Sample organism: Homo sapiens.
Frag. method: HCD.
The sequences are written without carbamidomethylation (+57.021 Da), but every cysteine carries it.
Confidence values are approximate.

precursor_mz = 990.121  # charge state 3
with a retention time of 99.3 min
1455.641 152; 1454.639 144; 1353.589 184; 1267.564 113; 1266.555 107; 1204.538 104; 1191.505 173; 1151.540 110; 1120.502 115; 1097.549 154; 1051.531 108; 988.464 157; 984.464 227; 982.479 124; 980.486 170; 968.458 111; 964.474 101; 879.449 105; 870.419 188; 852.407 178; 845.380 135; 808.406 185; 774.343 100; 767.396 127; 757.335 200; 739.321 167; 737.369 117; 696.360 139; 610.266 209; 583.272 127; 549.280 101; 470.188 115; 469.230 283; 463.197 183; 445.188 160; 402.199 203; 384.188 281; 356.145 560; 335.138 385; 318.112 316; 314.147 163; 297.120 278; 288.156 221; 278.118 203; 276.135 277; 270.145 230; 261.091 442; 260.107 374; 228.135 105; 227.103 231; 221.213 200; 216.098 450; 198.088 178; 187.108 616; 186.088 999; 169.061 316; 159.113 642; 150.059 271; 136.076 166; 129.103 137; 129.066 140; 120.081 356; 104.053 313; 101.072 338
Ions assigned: {"y1": 150.06, "y2": 278.12, "y3": 335.14, "y4": 463.20, "y5": 610.27, "y9": 988.46, "y10": 1151.54, "y11": 1266.56, "y12": 1353.59, "y13": 1454.64, "b2": 187.11, "b3": 288.16, "b4": 402.20, "b7": 757.34, "b8": 870.42, "b10": 984.46, "b11": 1097.55, "y2-H2O": 260.11, "y2-NH3": 261.09, "y3-NH3": 318.11, "y4-H2O": 445.19, "b3-H2O": 270.15, "b4-H2O": 384.19, "b7-H2O": 739.32, "b8-H2O": 852.41, "a2": 159.11, "int. QG": 186.09, "int. TN-H2O": 198.09, "int. TN": 216.10, "int. PE": 227.10, "int. LGG": 228.14, "int. FQ": 276.14, "int. QGQ": 314.15, "int. PEE": 356.15, "int. PEEL": 469.23, "int. NPEE": 470.19, "int. PEELGG": 583.27, "imm(Q)": 101.07, "imm(M)": 104.05, "imm(F)": 120.08, "imm(Y)": 136.08, "y11 isotope": 1267.56, "y13 isotope": 1455.64}
Call: SVTNPEELGGLASQMTSDYGHLAFQGQM (almost certain, 99%)
Mods: none | Chemical formula: C126H194N34O45S2 | Theoretical neutral mass: 2967.3379 Da | Protein's organism: Homo sapiens | Residues whose order the peaks leave open: S1-V2, P5-E7, A12-M15, G20-A23